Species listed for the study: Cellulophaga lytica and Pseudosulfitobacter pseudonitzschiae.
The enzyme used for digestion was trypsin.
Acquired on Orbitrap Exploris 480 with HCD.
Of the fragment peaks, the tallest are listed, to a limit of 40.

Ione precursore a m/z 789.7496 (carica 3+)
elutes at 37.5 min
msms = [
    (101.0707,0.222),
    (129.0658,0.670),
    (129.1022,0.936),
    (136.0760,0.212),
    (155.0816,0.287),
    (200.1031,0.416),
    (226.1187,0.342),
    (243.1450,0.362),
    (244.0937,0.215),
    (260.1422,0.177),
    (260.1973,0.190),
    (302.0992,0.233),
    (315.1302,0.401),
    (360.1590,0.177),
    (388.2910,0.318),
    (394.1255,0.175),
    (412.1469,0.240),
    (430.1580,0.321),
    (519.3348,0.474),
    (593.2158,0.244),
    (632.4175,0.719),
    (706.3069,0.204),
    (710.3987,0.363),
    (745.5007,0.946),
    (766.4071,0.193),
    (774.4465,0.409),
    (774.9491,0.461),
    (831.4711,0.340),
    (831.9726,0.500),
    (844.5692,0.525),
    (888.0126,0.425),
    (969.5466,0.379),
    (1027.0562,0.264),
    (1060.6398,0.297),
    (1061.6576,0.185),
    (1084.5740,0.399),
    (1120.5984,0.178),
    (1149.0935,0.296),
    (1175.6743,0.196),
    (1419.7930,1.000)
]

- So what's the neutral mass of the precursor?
  From (m/z − 1.00728) × 3 we get 2366.227 Da.

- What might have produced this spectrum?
  AGADDYLNKPFDSEVLLMKLK
Certainty: high
Lower-ranked matches: n/a

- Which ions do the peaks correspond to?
  a2 = 101.0707 | b2 = 129.0658 | y1-H2O = 129.1022 | imm. Y = 136.0760 | b3 = 200.1031 | int(NK) = 243.1450 | int(GAD) = 244.0937 | int(MK) = 260.1422 | y2 = 260.1973 | int(ADD) = 302.0992 | b4 = 315.1302 | y3 = 388.2910 | int(DDY) = 394.1255 | b5-H2O = 412.1469 | b5 = 430.1580 | y4 = 519.3348 | b6 = 593.2158 | y5 = 632.4175 | b7 = 706.3069 | y12^2 = 710.3987 | y6 = 745.5007 | y13^2 = 774.4465 | y13^2 isotope = 774.9491 | y14^2 = 831.4711 | y14^2 isotope = 831.9726 | y7 = 844.5692 | y15^2 = 888.0126 | y16^2 = 969.5466 | y17^2 = 1027.0562 | y9 = 1060.6398 | y18^2 = 1084.5740 | y10 = 1175.6743 | y12 = 1419.7930

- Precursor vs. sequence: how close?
  theoretical_mz=789.7470; error=+3.3 ppm.

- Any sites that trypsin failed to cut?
  Missed after K19; count 1.

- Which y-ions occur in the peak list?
  y2, y3, y4, y5, y6, y7, y9, y10, y12, y13, y14, y15, y16, y17 and y18.

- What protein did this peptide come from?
  Two component transcriptional regulator, winged helix family (Celly_3283, F0RF83, Cellulophaga lytica), residues 98 to 118.